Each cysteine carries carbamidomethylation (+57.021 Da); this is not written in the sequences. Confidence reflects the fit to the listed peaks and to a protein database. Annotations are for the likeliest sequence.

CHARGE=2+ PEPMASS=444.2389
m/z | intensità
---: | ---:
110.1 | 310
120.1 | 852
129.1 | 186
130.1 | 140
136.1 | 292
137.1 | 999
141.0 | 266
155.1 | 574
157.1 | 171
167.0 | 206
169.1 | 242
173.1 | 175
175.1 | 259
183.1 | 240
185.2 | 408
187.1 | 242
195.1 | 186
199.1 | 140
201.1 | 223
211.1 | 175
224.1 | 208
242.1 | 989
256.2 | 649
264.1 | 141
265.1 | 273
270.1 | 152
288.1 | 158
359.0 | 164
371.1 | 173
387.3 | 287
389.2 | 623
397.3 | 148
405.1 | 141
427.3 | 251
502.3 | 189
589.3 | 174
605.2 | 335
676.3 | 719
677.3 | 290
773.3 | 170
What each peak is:
* 155.1 = y1
* 242.1 = y2
* 389.2 = y3
* 502.3 = y4
* 589.3 = y5
* 676.3 = y6
* 773.3 = y7
* 387.3 = y7++
* 137.1 = y1-H2O
* 224.1 = y2-H2O
* 195.1 = b2-NH3
* 120.1 = imm(F)
* 677.3 = y6 M+1
Leading candidate: NPSSLFSK(+8)
Match probability: 99%
Modified residues: a heavy SILAC label on K8
Molecular formula: C33[13C]6H62N8[15N]2O13
Monoisotopic mass: 886.4640 Da
Mass error: -0.8 ppm
Matched intensity: 50%
Source protein: ATP-dependent RNA helicase DDX24 (DDX24, Q9GZR7)
Protein's organism: Homo sapiens
Precursor neutral mass: 886.463 Da

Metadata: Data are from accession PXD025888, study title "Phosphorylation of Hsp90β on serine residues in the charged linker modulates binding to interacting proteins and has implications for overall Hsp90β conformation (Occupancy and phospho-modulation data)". The sample was taken from Homo sapiens. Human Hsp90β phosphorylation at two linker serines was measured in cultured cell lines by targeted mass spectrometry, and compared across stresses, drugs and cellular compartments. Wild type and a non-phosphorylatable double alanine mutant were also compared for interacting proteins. Instrument of acquisition: Orbitrap Fusion. Low-resolution MS/MS; allow 0.5 m/z on fragment masses.